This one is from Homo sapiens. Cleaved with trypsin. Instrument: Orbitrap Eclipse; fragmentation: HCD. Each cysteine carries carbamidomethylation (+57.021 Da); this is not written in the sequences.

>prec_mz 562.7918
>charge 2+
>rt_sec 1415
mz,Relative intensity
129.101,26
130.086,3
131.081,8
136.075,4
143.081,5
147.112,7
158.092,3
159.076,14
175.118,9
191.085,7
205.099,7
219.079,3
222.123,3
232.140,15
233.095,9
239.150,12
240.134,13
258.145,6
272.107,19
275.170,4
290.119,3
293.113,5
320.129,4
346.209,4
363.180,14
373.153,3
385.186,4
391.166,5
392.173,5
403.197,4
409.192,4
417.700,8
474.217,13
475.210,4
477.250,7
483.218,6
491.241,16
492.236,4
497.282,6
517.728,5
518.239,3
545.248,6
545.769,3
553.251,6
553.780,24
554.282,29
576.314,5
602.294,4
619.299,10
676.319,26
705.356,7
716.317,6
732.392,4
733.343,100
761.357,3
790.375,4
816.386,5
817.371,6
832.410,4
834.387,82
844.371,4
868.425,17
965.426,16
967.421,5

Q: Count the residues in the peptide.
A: 9 amino acid residues.

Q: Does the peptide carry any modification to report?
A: Modifications to report: none.

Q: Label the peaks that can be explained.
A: y(1) +K = 147.11; y(2) +Q = 275.17; y(3) +A = 346.21; y(4) +M = 477.25; y(5) +V = 576.31; y(6) +E = 705.36; y(7) +Y = 868.43; y(1)-H2O = 129.10; y(1)-NH3 = 130.09; y(2)-NH3 = 258.15; b(2)-H2O = 239.15; b(2)-NH3 = 240.13; b(3)-NH3 = 403.20; b(6)-H2O = 761.36; b(7)-H2O = 832.41; precursor-H2O++ = 553.78; precursor-NH3++ = 554.28; imm(Y) = 136.08

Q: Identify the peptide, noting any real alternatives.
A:
- QKYEVMAQK, probability 0.99

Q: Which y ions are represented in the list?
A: y1, y2, y3, y4, y5, y6 and y7.

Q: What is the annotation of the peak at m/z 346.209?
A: m/z 346.209 is y(3): the last 3 residues (AQK), charge 1+.